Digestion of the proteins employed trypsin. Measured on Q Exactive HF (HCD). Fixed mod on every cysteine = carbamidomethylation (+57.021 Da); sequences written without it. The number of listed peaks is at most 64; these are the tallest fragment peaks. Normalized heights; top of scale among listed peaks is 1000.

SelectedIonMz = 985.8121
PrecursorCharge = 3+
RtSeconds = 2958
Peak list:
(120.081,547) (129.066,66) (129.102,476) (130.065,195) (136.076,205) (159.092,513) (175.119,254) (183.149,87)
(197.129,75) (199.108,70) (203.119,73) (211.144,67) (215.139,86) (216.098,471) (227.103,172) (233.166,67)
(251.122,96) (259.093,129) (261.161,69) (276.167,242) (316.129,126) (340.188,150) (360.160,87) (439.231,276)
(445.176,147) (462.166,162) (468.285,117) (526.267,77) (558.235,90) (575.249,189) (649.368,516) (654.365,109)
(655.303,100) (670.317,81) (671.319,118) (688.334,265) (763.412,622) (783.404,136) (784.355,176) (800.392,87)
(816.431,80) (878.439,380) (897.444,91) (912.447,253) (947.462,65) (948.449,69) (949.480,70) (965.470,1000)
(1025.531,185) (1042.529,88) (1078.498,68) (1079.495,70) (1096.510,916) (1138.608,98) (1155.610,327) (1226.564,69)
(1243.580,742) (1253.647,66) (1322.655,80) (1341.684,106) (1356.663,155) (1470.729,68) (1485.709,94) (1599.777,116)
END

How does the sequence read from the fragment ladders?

The neutral mass calculated from the precursor m/z 985.8121 and charge 3+ is 2954.414 Da.

The y ions, taken from the C-terminus, build up from water plus a proton (19.018):
y1 175.119: +156.101 = R
y2 276.167: +101.048 = T
y3 439.231: +163.064 = Y
y5 649.368: +210.137 = a gap (could be L/I + P, in either order)
y6 763.412: +114.044 = N
y7 878.439: +115.027 = D
y8 965.470: +87.031 = S
y9 1096.510: +131.040 = M
y10 1243.580: +147.070 = F
y11 1356.663: +113.083 = L/I
y12 1485.709: +129.046 = E
Whole peptide (MH+) minus the last y ion: 1469.71 = a gap (residues unknown)

b ions in order from the N-terminus, measured from a proton (1.007):
b2 216.098: +215.091 = a gap (could be N + T, or Q + S, in either order)
b4 462.166: +246.068 = a gap (could be D + M, in either order)
b5 575.249: +113.083 = L/I
b6 688.334: +113.085 = L/I
b7 816.431: +128.097 = K
b9 1042.529: +226.098 = a gap (could be E + P, in either order)
b10 1155.610: +113.081 = L/I
b11 1341.684: +186.074 = W
b12 1470.729: +129.045 = E
b13 1599.777: +129.048 = E

Reading, N- to C-terminus: [215.091][246.068]LLK[226.098]LWEELFMSDN[210.137]YTR (unresolved stretches are given as masses). Mass does not tell L from I, so L stands for either.

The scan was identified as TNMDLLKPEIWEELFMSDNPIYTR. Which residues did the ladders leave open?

TN weighs 215.091, for the gap of 215.091.
MD weighs 246.067, for the gap of 246.068.
PE weighs 226.095, for the gap of 226.098.
PI weighs 210.137, for the gap of 210.137.
Whole peptide: calculated 2954.419 Da, measured 2954.414.

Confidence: 99%
Fragment annotation: y_1 at 175.119, y_2 at 276.167, y_3 at 439.231, y_5 at 649.368, y_6 at 763.412, y_7 at 878.439, y_8 at 965.470, y_9 at 1096.510, y_10 at 1243.580, y_11 at 1356.663, y_12 at 1485.709, b_2 at 216.098, b_4 at 462.166, b_5 at 575.249, b_6 at 688.334, b_7 at 816.431, b_9 at 1042.529, b_10 at 1155.610, b_11 at 1341.684, b_12 at 1470.729, b_13 at 1599.777, b_13^2+ at 800.392, y_8-H2O at 947.462, y_8-NH3 at 948.449, y_9-H2O at 1078.498, y_9-NH3 at 1079.495, y_10-NH3 at 1226.564, b_6-H2O at 670.317, PI-CO internal at 183.149, PE-CO internal at 199.108, PI internal at 211.144, PE internal at 227.103, LF-CO internal at 233.166, EE internal at 259.093, LF internal at 261.161, WE internal at 316.129, PEI internal at 340.188, MDL internal at 360.160, WEE internal at 445.176, LKPE internal at 468.285, PEIW internal at 526.267, PEIWEE internal at 784.355, imm F at 120.081, imm Y at 136.076, imm W at 159.092